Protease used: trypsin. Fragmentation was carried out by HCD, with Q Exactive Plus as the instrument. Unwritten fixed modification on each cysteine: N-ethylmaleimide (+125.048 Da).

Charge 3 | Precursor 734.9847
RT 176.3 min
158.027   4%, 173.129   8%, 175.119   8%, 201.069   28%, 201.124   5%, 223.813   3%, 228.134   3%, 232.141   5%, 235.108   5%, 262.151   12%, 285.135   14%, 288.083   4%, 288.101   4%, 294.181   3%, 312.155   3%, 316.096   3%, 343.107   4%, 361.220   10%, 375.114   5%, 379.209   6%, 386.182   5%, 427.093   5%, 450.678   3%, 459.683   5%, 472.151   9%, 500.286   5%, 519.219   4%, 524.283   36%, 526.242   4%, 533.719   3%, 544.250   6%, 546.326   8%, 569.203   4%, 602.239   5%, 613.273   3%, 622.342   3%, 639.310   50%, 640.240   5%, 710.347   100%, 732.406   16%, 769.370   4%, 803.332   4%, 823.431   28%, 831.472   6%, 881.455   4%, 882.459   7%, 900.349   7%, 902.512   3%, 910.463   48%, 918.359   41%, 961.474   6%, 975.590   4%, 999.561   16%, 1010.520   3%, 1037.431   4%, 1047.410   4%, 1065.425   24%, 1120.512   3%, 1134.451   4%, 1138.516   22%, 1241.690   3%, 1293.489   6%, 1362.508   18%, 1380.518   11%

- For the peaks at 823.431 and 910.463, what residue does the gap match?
  Gap of 87.032 observed, consistent with residue mass 87.032 for serine (S).

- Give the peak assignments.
  y1: 175.119
y2: 262.151
y3: 361.220
y4: 524.283
y5: 639.310
y6: 710.347
y7: 823.431
y8: 910.463
y9: 1138.516
b2: 285.135
b3: 386.182
b5: 544.250
b8: 803.332
b9: 918.359
b9++: 459.683
b10: 1065.425
b11: 1293.489
b12: 1380.518
y9-H2O: 1120.512
b5-H2O: 526.242
b6-H2O: 613.273
b9-H2O: 900.349
b9-H2O++: 450.678
b10-H2O: 1047.410
b12-H2O: 1362.508
a10: 1037.431
internal SL-CO: 173.129
internal SL: 201.124
internal GDD: 288.083
internal CS-CO: 288.101
internal CS: 316.096
internal SGDD: 375.114

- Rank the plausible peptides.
  FHTSASGDDFCSLADYVSR [99%]
Probably mixed in: CNEPAVWSQLAK [z=2] - b2 343.107, b3 472.151, y5 546.326, b4 569.203, b5 640.240, y6 732.406, y7 831.472, y8 902.512, y9 999.561